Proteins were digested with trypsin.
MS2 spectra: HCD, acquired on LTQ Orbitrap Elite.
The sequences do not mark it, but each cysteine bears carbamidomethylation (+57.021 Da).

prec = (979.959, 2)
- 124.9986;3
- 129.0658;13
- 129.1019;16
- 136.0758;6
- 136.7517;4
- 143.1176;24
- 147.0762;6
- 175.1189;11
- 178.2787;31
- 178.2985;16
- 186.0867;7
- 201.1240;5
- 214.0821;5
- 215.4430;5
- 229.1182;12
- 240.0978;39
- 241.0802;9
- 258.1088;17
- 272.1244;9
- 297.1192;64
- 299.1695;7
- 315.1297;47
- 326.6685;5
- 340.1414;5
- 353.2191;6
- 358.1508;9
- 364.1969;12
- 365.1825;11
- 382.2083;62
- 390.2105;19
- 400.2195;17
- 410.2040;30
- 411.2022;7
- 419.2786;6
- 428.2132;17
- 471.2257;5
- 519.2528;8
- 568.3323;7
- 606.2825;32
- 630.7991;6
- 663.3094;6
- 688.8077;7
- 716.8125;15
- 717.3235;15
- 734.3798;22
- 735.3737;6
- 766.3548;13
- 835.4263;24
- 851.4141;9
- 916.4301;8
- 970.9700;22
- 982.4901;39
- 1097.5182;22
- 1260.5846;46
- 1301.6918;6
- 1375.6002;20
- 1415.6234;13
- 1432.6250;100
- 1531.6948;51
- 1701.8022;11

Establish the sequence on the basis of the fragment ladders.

The neutral mass of the precursor (m/z 979.959, 2+) is 1957.903 Da.

y ladder, read from the C-terminal end, beginning with water plus a proton (19.018):
y1 175.1189: +156.1011 = R
y3 390.2105: +215.0916 = maybe N + T, or Q + S; order not shown
y4 519.2528: +129.0423 = E
y5 606.2825: +87.0297 = S
y6 734.3798: +128.0973 = K
y7 835.4263: +101.0465 = T
y8 982.4901: +147.0638 = F
y9 1097.5182: +115.0281 = D
y10 1260.5846: +163.0664 = Y
y11 1375.6002: +115.0156 = D
y12 1432.6250: +57.0248 = G
y13 1531.6948: +99.0698 = V
y15 1701.8022: +170.1074 = maybe A + V, or G + L/I; order not shown
Step from the last y ion to MH+: 257.11 = maybe A + W, or E + Q; order not shown

b series read N-terminus first; origin at a proton (1.007):
b2 258.1088: +257.1015 = maybe A + W, or C(+57.02) + P, or E + Q; order not shown
b3 315.1297: +57.0209 = G
b4 428.2132: +113.0835 = L/I

From these steps alone: [gap 257.1015]GLVGDYDFTKSE[gap 215.0916]R. Leu and Ile weigh the same, so both are written L.

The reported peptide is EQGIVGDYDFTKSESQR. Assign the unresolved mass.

Gap 257.1015 -> EQ (257.101)
Gap 215.0916 -> SQ (215.091)
Peptide mass: 1957.902 Da (calculated).

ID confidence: 99%
Ion assignments: 175.1189: y1+ | 390.2105: y3+ | 519.2528: y4+ | 606.2825: y5+ | 734.3798: y6+ | 835.4263: y7+ | 982.4901: y8+ | 1097.5182: y9+ | 1260.5846: y10+ | 630.7991: y10++ | 1375.6002: y11+ | 1432.6250: y12+ | 716.8125: y12++ | 1531.6948: y13+ | 766.3548: y13++ | 1701.8022: y15+ | 851.4141: y15++ | 258.1088: b2+ | 315.1297: b3+ | 428.2132: b4+ | 1415.6234: y12-NH3+ | 240.0978: b2-H2O+ | 241.0802: b2-NH3+ | 297.1192: b3-H2O+ | 410.2040: b4-H2O+ | 400.2195: a4+ | 186.0867: internal QG | 272.1244: internal VGD | 299.1695: internal QGI | 136.0758: Y immonium